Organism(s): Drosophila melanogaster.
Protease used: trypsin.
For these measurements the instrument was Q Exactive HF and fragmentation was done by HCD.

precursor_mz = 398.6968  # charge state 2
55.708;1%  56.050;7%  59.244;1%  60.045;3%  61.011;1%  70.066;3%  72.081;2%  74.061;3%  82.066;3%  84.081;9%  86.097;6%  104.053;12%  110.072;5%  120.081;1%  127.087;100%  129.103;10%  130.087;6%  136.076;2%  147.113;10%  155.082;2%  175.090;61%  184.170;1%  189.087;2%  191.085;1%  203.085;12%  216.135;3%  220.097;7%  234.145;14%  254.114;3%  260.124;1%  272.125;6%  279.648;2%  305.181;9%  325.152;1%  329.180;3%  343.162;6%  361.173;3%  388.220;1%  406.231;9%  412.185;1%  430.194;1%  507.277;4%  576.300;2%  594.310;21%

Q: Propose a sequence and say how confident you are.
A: AMSTTASK, 99%

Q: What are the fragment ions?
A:
60.05,imm(S)
74.06,imm(T)
84.08,imm(K-NH3)
104.05,imm(M)
129.10,y1-H2O
130.09,y1-NH3
147.11,y1
175.09,a2
189.09,ST internal
203.09,b2
216.14,y2-H2O
234.15,y2
260.12,TAS internal
305.18,y3
361.17,STTA internal
388.22,y4-H2O
406.23,y4
507.28,y5
576.30,y6-H2O
594.31,y6

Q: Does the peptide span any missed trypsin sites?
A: Zero.